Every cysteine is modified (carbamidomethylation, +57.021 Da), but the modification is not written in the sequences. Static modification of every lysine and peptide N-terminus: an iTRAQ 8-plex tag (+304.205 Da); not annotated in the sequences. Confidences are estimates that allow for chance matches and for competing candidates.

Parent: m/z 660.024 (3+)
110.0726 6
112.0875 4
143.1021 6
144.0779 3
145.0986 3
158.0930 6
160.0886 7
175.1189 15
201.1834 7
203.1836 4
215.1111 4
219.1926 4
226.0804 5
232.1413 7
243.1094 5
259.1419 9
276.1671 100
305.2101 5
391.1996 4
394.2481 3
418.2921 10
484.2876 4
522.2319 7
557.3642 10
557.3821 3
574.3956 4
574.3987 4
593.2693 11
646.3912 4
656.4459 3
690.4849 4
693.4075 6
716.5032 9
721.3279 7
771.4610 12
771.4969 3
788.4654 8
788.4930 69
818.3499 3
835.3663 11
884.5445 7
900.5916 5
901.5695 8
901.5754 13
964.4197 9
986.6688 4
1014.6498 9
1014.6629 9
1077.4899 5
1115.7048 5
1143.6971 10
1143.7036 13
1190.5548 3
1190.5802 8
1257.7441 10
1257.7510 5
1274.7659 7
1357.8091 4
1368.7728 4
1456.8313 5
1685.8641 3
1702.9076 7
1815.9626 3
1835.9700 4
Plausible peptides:
* IRVDILENQAMDTR: almost certain
Chemical formula: C76[13C]7H144N25[15N]O27S
Bond coverage: 12 of 13
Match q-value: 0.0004
Source protein: Glutathione S-transferase Mu 2 (Gstm2, P15626)
Protein positions: 95-108
Protein's organism: Mus musculus
Residues the ladder does not order: V3-D4
Interpreted peaks:
276.1671 y2
788.4930 b4
175.1189 y1
1143.7036 b7
901.5754 b5
771.4610 b4-17
593.2693 y5
835.3663 y7
1257.7441 b8
418.2921 b1
557.3642 b2-17
259.1419 y2-17
1014.6629 b6
964.4197 y8
1190.5802 y10
1702.9076 b12
522.2319 y4
884.5445 b5-17
721.3279 y6
693.4075 b9^2
158.0930 y1-17
305.2101 tag ion
1456.8313 b10
1077.4899 y9
1115.7048 a7
243.1094 internal NQ
986.6688 a6
574.3987 b2
112.0875 imm. R-17
484.2876 internal RVDI
391.1996 y3
1368.7728 b9-17
656.4459 b3-17
1685.8641 b12-17
818.3499 y7-17

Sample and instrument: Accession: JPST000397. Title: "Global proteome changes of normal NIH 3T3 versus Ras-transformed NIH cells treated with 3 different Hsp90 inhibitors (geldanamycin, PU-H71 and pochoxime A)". Taxon: Mus musculus. Conditions of this sample: material: cultured fibroblast cells; time: 24 h treatment; medium: DMEM with 10% fetal bovine serum; mixed in run: normal NIH-3T3 and Ras-transformed NIH-3T3 cells treated with vehicle (DMSO), geldanamycin, PU-H71 or pochoxime A. Enzyme: trypsin. The data come from TripleTOF 5600.